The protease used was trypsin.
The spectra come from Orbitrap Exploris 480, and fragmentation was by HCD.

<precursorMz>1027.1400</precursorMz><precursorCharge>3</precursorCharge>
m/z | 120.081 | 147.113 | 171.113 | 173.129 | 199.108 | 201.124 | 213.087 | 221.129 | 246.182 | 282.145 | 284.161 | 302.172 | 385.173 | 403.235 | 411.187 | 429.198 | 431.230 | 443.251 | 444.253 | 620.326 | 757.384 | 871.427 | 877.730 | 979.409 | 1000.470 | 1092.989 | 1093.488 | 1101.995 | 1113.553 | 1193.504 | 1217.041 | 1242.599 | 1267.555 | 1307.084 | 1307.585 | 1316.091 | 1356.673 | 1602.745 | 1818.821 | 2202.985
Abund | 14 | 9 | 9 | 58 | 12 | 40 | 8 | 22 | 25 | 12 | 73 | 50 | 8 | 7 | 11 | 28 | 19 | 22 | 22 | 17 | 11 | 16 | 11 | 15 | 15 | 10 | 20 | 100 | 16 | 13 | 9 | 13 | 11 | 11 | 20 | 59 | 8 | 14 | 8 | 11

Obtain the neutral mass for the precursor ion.
3078.398 Da [(m/z − 1.00728) × 3].

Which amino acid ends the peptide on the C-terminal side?
K, that is, lysine.

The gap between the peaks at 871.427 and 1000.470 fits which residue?
Observed 129.043, residue mass 129.043, matched to glutamate (E).

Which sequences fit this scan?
{"SITFPTTEPGETSESC[Carbamidomethyl]LELENHGTTDVK": "very strong"}

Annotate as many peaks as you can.
F immonium	120.081
y1	147.113
int PT-CO	171.113
a2	173.129
int PT	199.108
b2	201.124
y2	246.182
b3-H2O	284.161
b3	302.172
int TEPG	385.173
int PTTE	429.198
b4-H2O	431.230
y6	620.326
y7	757.384
y8	871.427
y9	1000.470
y20-H2O++	1092.989
y20-NH3++	1093.488
y20++	1101.995
y10	1113.553
y22++	1217.041
y11	1242.599
y23++	1267.555
y24-H2O++	1307.084
y24-NH3++	1307.585
y24++	1316.091
y14	1602.745
y16	1818.821
y20	2202.985

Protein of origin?
Centrosomal protein of 192 kDa (CEP192, Q8TEP8), residues 2278 to 2305.